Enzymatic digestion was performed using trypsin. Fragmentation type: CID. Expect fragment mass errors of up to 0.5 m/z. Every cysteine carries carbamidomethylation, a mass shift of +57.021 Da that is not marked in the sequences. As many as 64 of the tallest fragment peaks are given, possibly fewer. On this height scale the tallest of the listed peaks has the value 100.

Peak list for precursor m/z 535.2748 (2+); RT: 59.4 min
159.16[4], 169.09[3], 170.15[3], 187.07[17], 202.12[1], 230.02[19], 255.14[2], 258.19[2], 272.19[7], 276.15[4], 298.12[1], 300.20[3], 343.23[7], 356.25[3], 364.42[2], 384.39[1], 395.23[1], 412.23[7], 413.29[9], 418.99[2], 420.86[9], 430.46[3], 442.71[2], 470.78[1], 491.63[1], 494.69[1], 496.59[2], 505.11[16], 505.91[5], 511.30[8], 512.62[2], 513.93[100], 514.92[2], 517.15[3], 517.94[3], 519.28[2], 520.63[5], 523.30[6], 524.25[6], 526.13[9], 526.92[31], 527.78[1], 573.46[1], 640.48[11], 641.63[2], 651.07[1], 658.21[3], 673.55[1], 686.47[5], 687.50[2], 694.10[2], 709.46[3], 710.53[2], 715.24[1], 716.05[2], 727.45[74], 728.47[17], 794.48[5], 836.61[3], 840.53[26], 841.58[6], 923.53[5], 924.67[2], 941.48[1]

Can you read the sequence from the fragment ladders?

From precursor m/z 535.2748 and charge 2+, the neutral mass comes to 1068.535 Da.

Beginning at water plus a proton (19.018), read the y ions from the C-terminus:
y2 276.15: +257.13 = perhaps A + W, or C(+57.02) + P, or E + K/Q, or R + T (order unknown)
y3 413.29: +137.14 = H
y5 640.48: +227.19 = perhaps A + R, or K/Q + V, or L/I + N (order unknown)
y6 727.45: +86.97 = S
y7 840.53: +113.08 = L/I
Intact peptide (MH+) less the final y ion: 229.01 = perhaps D + N, or K/Q + T (order unknown)

b series, read from the N-terminus, starting from a proton (1.007):
b? 230.02: +229.01 = perhaps D + N, or K/Q + T (order unknown)
b? 343.23: +113.21 = L/I
b? 794.48: +451.25 = a gap, left open
b? 923.53: +129.05 = E
Gap from the last b ion to MH+ - H2O: 128.00 = K/Q

That gives [gap 229.01]LS[gap 227.19]HE(K/Q); these steps do not settle the rest. I and L are not distinguished.

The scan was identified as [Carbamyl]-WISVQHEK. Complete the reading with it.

The gap of 229.01 is [Carbamyl]-W, calculated 229.085.
The gap of 227.19 is VQ, calculated 227.127.
Peptide mass: 1068.535 Da (calculated).

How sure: highly likely
Assigned peaks:
imm. W	159.16
b1	230.02
y2-H2O	258.19
y2	276.15
b2	343.23
y6^2+	364.42
b3-H2O	412.23
y3	413.29
y7^2+	420.86
b4-H2O	511.30
y4-H2O	523.30
y4-NH3	524.25
precursor-H2O^2+	526.13
y5	640.48
y5 isotope	641.63
y6-H2O	709.46
y6	727.45
y6 isotope	728.47
b6	794.48
y7	840.53
y7 isotope	841.58
b7	923.53
b7 isotope	924.67